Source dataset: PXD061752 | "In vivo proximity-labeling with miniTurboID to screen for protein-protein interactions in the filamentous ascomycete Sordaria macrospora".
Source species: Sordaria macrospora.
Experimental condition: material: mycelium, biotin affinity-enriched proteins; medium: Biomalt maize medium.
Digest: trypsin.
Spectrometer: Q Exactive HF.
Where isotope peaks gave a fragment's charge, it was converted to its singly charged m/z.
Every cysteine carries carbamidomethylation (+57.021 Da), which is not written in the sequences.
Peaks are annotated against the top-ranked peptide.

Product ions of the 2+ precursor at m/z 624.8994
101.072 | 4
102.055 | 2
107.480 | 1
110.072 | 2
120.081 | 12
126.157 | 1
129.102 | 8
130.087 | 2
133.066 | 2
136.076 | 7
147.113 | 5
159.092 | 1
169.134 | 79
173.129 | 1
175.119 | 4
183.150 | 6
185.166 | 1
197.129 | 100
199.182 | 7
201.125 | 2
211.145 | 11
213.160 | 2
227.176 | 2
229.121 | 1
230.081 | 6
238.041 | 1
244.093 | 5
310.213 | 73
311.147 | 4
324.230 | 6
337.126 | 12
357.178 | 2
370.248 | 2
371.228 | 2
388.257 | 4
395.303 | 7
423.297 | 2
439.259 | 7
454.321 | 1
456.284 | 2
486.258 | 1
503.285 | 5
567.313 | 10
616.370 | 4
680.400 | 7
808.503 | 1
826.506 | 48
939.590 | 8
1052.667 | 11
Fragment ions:
b2: 197.129
a2: 169.134
b3: 310.213
y7: 826.506
y9: 1052.667
int. IP: 211.145
int. PLIDQ: 567.313
y1-H2O: 129.102
y8: 939.590
int. PLID: 439.259
int. II-CO: 199.182
a4: 395.303
int. PLIDQI: 680.400
int. IP-CO: 183.150
int. IIP: 324.230
y1: 147.113
int. DQ: 244.093
y4: 503.285
y3: 388.257
imm Q: 101.072
y5: 616.370
y3-H2O: 370.248
int. IDQ: 357.178
y3-NH3: 371.228
b4: 423.297
y1-NH3: 130.087
int. II: 227.176
int. ID-CO: 201.125
int. VI: 213.160
y7-H2O: 808.503
int. VI-CO: 185.166
y4-NH3: 486.258
int. ID: 229.121
Candidate: PVIIPLIDQIK
Conf.: 0.99
PTMs: none | Chemical formula: C60H105N13O15 | Precursor error: -0.9 ppm | Bond coverage: 7 of 10 | Order taken from the database: P1-V2, P5-L6, Q9-I10